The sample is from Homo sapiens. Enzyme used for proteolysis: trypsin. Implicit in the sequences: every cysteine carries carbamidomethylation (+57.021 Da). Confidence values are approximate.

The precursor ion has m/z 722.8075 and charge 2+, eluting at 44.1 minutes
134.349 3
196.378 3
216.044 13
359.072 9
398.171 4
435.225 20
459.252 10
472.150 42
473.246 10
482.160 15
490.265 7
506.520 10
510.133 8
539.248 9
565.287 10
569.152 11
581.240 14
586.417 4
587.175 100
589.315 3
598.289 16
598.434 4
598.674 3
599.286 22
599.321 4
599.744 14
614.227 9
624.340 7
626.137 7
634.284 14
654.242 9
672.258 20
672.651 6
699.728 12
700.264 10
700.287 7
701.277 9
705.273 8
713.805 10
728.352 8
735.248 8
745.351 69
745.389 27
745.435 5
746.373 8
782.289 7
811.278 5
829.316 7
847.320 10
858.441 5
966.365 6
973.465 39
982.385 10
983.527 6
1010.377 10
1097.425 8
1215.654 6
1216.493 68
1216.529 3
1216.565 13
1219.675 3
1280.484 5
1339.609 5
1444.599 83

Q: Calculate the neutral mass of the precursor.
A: 1443.600 Da, where the mass equals 2 times (m/z − 1.00728).

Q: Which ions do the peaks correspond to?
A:
y5: 435.225
y6 +Y: 598.289
y7 +F: 745.351
y8 +I: 858.441
y9 +D: 973.465
y10 +Y(ph): 1216.493
b3 +DLY(ph): 472.150
b4 +D: 587.175
b5 +I: 700.264
b6 +F: 847.320
b7 +Y: 1010.377
b8 +S: 1097.425
y10-H2O 2+: 599.744
b6-H2O: 829.316
b11-H2O: 1280.484
prec-H2O 2+: 713.805
prec: 1444.599
internal-FYS: 398.171
internal-DIFY: 539.248
imm. Y(ph): 216.044

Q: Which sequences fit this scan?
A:
1) DLY(ph)DIFYSSGGK [0.99]

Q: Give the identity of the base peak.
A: m/z 587.175 is due to b4, that is, the first 4 residues (DLYD), charge 1+.

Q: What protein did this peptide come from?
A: Zinc finger protein 318 (ZNF318, Q5VUA4), residues 1567 to 1578.